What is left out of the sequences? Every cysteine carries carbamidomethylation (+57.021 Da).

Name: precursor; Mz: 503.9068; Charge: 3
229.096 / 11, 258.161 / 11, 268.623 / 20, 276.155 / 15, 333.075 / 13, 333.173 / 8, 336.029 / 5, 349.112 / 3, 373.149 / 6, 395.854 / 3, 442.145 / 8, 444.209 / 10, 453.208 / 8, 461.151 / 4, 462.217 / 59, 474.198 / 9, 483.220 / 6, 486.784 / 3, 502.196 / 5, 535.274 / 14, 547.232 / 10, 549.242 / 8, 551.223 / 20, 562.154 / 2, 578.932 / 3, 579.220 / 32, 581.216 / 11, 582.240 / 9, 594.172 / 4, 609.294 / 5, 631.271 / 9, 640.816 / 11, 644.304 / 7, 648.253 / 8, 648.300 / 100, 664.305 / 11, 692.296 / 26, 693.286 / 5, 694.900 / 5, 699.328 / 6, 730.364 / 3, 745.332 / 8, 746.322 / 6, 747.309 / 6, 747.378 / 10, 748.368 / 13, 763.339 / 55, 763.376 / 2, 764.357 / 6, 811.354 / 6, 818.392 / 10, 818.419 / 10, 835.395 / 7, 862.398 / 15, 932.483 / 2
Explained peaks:
m/z 276.155: y2
m/z 333.173: y3
m/z 373.149: internal WEG
m/z 444.209: y4-18
m/z 462.217: y4
m/z 579.220: b5
m/z 631.271: y5-17
m/z 648.300: y5
m/z 664.305: a6
m/z 692.296: b6
m/z 745.332: b7-18
m/z 746.322: b7-17
m/z 747.378: y6
m/z 763.339: b7
m/z 818.392: y7
m/z 862.398: b8
Candidate sequences:
* [-18.0106]-ETNDHIAVWEGEK (prob. 70%)
Measured neutral mass: 1508.699 Da

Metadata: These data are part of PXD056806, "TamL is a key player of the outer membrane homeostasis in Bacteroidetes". The sample was sourced from Flavobacterium johnsoniae. Protease used: trypsin. Run on timsTOF Pro.